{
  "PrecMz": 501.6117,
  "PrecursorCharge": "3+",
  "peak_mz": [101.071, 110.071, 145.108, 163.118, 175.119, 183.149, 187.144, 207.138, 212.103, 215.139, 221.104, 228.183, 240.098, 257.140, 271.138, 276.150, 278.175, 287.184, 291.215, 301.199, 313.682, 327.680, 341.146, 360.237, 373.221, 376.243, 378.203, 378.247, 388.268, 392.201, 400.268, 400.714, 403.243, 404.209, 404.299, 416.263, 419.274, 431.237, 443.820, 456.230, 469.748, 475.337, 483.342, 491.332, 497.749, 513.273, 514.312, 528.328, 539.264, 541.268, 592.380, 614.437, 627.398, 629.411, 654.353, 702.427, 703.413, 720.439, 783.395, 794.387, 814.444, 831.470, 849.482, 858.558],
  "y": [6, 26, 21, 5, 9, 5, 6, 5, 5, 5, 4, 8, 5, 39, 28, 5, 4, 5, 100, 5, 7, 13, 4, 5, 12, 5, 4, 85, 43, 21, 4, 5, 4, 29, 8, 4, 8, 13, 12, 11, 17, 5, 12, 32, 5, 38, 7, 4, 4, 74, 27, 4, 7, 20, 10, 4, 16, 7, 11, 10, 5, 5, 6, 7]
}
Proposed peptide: [+144.1021]-MQHLEQTLSK[+144.1021] - high
PTMs: an iTRAQ 4-plex tag on the N-terminus and an iTRAQ 4-plex tag on K10 | Calculated monoisotopic mass: 1501.8166 Da | Explained intensity: 64% | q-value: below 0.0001 | Measured neutral mass: 1501.813 Da | Stretches of unproven order: none
Matched peaks:
imm. Q: 101.071
imm. H: 110.071
intact tag: 145.108
internal TL-CO: 187.144
internal TL: 215.139
b3++: 271.138
b1: 276.150
y1: 291.215
b4++: 327.680
y2-H2O: 360.237
y2: 378.247
b5++: 392.201
b2: 404.209
b6++: 456.230
y3: 491.332
b7-H2O++: 497.749
a3: 513.273
b3: 541.268
y4: 592.380
b4: 654.353
y5-H2O: 702.427
y5-NH3: 703.413
y5: 720.439
b5: 783.395
y6-H2O: 831.470
y6: 849.482

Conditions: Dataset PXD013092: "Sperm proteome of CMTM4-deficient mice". Biological source: Mus musculus. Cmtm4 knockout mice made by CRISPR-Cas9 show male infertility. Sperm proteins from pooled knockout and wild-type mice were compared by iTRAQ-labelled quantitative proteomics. Sample conditions: material: sperm; itraq mix: Cmtm4 knockout and wild type. Enzymatic digestion was performed using trypsin. The mass spectrometer was Q Exactive.